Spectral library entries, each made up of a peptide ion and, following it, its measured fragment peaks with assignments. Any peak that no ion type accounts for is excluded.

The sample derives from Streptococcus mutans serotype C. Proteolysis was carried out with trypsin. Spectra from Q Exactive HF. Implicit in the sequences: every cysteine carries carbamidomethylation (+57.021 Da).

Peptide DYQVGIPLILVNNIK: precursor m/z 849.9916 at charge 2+
<peaks>
136.076; 9999 immonium Y
1023.654; 8367 y9
251.102; 7304 a2
407.154; 5738 b3
279.096; 4655 b2
324.228; 3550 int IPL
488.283; 3236 y4
563.247; 3165 b5
129.102; 2842 y1-H2O
437.312; 2701 int IPLI
700.431; 2409 y6
587.351; 1923 y5
1193.754; 1824 y11
147.113; 1587 y1
536.380; 1444 int PLILV
285.156; 758 int QVG
374.242; 737 y3
</peaks>
Posterior probability: 99%

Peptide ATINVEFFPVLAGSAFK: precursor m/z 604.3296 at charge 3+
<peaks>
693.391; 9999 y7
889.512; 6904 y9
580.307; 6489 y6
169.133; 4492 int PV-CO
509.271; 4299 y5
197.128; 2717 int PV
792.463; 2688 y8
294.180; 2445 y2
757.384; 1286 b7-H2O
775.396; 1282 b7
214.118; 1266 int NV
904.455; 1265 b8-H2O
343.160; 1252 int NVE
445.262; 1144 y9++
922.468; 1111 b8
365.218; 1075 y3
147.112; 1050 y1
228.134; 1044 int IN
452.250; 1014 y4
310.212; 997 int PVL
129.102; 983 y1-H2O
186.123; 956 int NV-CO
499.287; 897 b5
268.165; 890 b3-H2O
400.216; 852 b4
198.087; 837 int AGS-H2O
173.092; 792 b2
628.332; 779 b6
329.180; 693 int TIN
1036.578; 673 y10
490.226; 649 int NVEF
145.097; 632 a2
610.319; 627 b6-H2O
287.134; 568 int AGSA
130.086; 567 y1-NH3
216.097; 558 int AGS
277.118; 538 int EF
229.117; 536 int VE
382.205; 510 b4-H2O
481.274; 504 b5-H2O
276.170; 496 y2-H2O
482.257; 494 b5-NH3
562.300; 472 y6-H2O
611.307; 454 b6-NH3
249.122; 443 int EF-CO
372.223; 442 a4
185.128; 439 int LA
1183.644; 429 y11
675.381; 417 y7-H2O
327.202; 412 int INV
311.171; 391 int TIN-H2O
</peaks>
Posterior probability: 99%